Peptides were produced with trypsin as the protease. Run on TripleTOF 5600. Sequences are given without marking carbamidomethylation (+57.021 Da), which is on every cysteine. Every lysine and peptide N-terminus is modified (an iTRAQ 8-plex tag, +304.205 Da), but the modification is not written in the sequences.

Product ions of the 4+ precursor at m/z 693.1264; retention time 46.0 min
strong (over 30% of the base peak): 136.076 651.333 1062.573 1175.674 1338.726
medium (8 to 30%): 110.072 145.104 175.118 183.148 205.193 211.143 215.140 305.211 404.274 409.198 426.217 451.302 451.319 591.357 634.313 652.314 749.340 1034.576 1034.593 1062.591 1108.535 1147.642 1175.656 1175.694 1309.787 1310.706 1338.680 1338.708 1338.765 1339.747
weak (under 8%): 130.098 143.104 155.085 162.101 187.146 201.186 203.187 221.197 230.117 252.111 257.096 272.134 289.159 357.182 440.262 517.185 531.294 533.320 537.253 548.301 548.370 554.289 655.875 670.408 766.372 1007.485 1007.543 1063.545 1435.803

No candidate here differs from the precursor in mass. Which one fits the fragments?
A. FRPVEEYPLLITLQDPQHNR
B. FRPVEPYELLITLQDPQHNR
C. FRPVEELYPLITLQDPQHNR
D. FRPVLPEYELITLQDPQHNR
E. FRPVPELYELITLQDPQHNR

C, FRPVEELYPLITLQDPQHNR. The number of matched b and y ions is 10 for A, 9 for B, 12 for C, 9 for D and 9 for E.

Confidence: 0.99
Identified fragments:
- immonium H, 110.072
- immonium Y, 136.076
- y1, 175.118
- PL-28 internal, 183.148
- IT-28 internal, 187.146
- PL internal, 211.143
- IT internal, 215.140
- HN internal, 252.111
- y2-17, 272.134
- y2, 289.159
- intact tag, 305.211
- y3-17, 409.198
- y3, 426.217
- y4-17, 537.253
- y4, 554.289
- b2-17, 591.357
- y5-17, 634.313
- y5, 651.333
- y6-17, 749.340
- y6, 766.372
- y8, 1007.485
- a6, 1034.593
- b6, 1062.591
- y9, 1108.535
- b7, 1175.674
- b8, 1338.726
- b9, 1435.803